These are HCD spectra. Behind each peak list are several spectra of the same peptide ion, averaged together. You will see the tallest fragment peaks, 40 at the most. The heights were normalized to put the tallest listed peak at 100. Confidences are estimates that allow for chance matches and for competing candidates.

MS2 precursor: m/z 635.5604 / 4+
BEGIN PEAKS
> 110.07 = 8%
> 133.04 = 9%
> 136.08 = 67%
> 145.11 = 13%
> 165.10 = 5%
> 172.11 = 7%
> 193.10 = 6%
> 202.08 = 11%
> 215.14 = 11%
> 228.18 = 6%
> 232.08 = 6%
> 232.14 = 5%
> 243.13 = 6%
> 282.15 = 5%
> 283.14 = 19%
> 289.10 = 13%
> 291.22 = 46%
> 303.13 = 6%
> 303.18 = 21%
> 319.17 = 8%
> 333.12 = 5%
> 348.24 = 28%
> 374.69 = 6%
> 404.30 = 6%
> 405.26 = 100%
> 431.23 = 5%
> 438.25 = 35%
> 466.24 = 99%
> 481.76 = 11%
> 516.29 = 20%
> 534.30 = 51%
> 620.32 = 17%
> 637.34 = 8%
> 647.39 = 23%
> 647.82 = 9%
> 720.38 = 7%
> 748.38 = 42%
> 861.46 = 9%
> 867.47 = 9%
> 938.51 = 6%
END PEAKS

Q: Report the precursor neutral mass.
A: Taking the proton mass 1.00728 off the m/z and then multiplying by 4 gives 2538.212 Da.

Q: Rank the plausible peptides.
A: {"[+144.1021]-SAYPGQITSNMFC[+57.0215]AGYLEGGK[+144.1021]": "99%"}

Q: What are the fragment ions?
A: [(133.04, "imm(C(cam))"), (136.08, "imm(Y)"), (145.11, "cleaved tag"), (202.08, "int SN"), (215.14, "int IT"), (232.08, "int C[+57.0215]A"), (232.14, "b1"), (243.13, "int LE"), (283.14, "int PGQ"), (289.10, "int C[+57.0215]AG"), (291.22, "y1"), (303.13, "int TSN"), (303.18, "b2"), (333.12, "int SNM"), (348.24, "y2"), (405.26, "y3"), (438.25, "a3"), (466.24, "b3"), (516.29, "y4-H2O"), (534.30, "y4"), (620.32, "b5"), (647.39, "y5"), (720.38, "a6"), (748.38, "b6"), (861.46, "b7"), (867.47, "y7"), (938.51, "y8")]

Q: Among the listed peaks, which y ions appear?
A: y1, y2, y3, y4, y5, y7 and y8.

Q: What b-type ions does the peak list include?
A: b1, b2, b3, b5, b6 and b7.

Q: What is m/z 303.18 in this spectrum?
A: m/z: 303.18 | Ion: b2 | Description: the first 2 residues (SA), charge 1+